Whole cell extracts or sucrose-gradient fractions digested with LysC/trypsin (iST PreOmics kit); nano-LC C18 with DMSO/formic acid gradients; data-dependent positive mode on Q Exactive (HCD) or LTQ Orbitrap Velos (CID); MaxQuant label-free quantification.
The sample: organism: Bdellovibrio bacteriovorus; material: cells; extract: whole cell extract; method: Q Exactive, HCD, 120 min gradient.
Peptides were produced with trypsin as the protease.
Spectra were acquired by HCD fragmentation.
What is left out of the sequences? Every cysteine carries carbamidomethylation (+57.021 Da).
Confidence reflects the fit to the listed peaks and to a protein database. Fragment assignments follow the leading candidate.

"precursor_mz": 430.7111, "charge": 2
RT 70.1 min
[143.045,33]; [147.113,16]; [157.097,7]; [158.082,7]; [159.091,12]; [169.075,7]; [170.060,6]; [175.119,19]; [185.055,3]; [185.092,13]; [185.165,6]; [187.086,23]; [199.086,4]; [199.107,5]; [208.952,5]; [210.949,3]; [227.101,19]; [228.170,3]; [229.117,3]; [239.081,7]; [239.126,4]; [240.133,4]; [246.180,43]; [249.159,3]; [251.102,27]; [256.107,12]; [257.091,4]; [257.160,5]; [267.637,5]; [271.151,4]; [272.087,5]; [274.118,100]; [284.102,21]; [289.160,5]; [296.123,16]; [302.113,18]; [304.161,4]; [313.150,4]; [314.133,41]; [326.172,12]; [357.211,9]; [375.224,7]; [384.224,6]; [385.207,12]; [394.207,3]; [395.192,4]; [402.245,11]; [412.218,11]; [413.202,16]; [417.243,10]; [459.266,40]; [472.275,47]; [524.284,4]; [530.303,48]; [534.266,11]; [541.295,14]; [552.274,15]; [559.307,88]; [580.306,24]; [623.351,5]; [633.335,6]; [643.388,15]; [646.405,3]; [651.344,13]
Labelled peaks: y1+ +K = 147.113; y2+ +V = 246.180; y3+ +E = 375.224; y4+ +P = 472.275; y5+ +S = 559.307; b2+ +DW = 302.113; y2-H2O+ = 228.170; y3-H2O+ = 357.211; y5-H2O+ = 541.295; y5-H2O++ = 271.151; b2-H2O+ = 284.102; a2+ = 274.118; internal-SPE-H2O = 296.123; internal-SPE = 314.133; internal-PEV = 326.172; internal-SPEV = 413.202; imm. W = 159.091
Peptide call: DWSPEVK (confidence 99%)
Calculated monoisotopic mass: 859.4076 Da; Error: +0.1 ppm; Explained intensity: 49%; Cleavages seen: 5 of 6; Neutral mass: 859.408 Da; Order taken from the database: D1-W2